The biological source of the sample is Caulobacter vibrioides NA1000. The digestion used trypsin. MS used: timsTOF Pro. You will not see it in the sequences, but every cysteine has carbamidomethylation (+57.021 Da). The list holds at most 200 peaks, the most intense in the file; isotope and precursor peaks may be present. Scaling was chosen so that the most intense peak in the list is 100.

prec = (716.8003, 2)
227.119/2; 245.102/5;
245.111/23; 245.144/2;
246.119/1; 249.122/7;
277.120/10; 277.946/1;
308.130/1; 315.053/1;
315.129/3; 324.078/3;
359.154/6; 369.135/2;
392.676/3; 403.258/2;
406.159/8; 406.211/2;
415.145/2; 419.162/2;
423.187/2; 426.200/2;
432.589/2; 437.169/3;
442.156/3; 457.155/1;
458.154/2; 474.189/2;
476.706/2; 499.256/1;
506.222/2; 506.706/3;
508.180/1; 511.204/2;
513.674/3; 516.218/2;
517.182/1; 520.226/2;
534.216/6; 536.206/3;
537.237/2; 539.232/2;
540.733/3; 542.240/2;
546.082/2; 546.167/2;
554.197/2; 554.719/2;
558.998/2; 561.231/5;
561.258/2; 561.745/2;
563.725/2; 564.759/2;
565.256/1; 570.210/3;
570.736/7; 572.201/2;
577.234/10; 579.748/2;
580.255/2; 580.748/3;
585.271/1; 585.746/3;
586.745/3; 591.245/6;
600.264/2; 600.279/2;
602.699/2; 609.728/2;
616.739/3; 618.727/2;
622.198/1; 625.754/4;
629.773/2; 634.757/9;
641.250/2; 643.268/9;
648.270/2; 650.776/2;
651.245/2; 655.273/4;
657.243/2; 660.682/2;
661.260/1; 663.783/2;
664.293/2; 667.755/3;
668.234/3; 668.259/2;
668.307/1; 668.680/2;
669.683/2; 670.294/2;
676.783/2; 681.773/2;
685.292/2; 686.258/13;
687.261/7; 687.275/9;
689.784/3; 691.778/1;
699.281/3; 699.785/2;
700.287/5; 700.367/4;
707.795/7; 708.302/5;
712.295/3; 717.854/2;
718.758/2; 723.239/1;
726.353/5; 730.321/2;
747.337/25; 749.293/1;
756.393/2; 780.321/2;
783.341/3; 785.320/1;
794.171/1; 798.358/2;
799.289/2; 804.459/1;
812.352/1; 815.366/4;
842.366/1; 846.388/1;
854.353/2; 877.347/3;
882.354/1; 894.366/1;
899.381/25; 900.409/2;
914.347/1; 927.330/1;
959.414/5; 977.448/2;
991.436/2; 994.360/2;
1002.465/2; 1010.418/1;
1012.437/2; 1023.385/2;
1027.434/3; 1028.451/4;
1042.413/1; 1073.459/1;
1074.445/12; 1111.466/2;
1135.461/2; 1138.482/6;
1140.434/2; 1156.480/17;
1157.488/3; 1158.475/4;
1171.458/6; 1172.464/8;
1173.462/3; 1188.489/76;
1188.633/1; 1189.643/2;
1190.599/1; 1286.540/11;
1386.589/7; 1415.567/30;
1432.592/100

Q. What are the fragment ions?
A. 245.111 [y2], 249.122 [a2], 277.120 [b2], 315.129 [int. EQG], 359.154 [y3], 406.159 [b3], 442.156 [int. PDDN], 457.155 [y4-NH3], 474.189 [y4], 506.222 [a4], 517.182 [b4-NH3], 534.216 [b4], 585.746 [b10-H2O 2+], 591.245 [b5], 634.757 [b11-NH3 2+], 643.268 [b11 2+], 686.258 [y6], 687.261 [y6 isotope], 707.795 [parent-H2O 2+], 708.302 [parent-H2O 2+ isotope], 730.321 [b6-NH3], 747.337 [b6], 842.366 [y7], 882.354 [y8-NH3], 899.381 [y8], 959.414 [b8], 1010.418 [y9-NH3], 1027.434 [y9], 1074.445 [b9], 1138.482 [y10-H2O], 1156.480 [y10], 1157.488 [y10 isotope], 1171.458 [b10-NH3], 1172.464 [b10-NH3 isotope], 1173.462 [b10-NH3 2nd isotope], 1188.489 [b10], 1432.592 [parent]

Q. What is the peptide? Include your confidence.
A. FEEQGRPDDNPE (0.99)

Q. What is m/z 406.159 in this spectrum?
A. m/z 406.159 is due to b3, that is, the first 3 residues (FEE), charge 1+.

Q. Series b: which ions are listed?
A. b2, b3, b4, b5, b6, b8, b9, b10 and b11.

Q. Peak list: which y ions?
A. y2, y3, y4, y6, y7, y8, y9 and y10.

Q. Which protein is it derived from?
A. Adenylate kinase (adk, B8H4F5), residues 128 to 139.